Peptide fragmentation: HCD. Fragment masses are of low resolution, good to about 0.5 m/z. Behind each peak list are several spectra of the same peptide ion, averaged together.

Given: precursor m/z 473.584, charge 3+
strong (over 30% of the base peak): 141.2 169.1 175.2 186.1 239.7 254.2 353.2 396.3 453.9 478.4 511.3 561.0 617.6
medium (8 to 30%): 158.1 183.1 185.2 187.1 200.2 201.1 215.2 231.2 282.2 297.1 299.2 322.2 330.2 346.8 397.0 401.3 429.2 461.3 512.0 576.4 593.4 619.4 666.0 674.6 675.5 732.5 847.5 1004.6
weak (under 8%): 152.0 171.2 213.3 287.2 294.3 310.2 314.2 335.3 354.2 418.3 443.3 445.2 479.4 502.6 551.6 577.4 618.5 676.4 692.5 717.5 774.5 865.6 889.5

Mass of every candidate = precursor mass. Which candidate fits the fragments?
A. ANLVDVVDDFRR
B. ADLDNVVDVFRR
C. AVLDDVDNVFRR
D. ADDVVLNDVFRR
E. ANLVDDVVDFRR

ANLVDDVVDFRR, choice E.

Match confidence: very high
Annotation:
158.1 → a2 or y1-NH3
169.1 → b2-NH3
175.2 → y1
186.1 → b2
239.7 → y3++
282.2 → b3-NH3
297.1 → y4++ or y7-H2O+++
299.2 → b3
314.2 → y2-NH3
346.8 → y5++
396.3 → y6++
453.9 → y7++
461.3 → y3-NH3
478.4 → y3
479.4 → y3 iso1
511.3 → y8++
561.0 → y9++
576.4 → y4-NH3
577.4 → y4-NH3 iso1
593.4 → y4
617.6 → y10++
674.6 → y11++
675.5 → y5-NH3
676.4 → y5-NH3 iso1
692.5 → y5
774.5 → y6-NH3
889.5 → y7-NH3
1004.6 → y8-NH3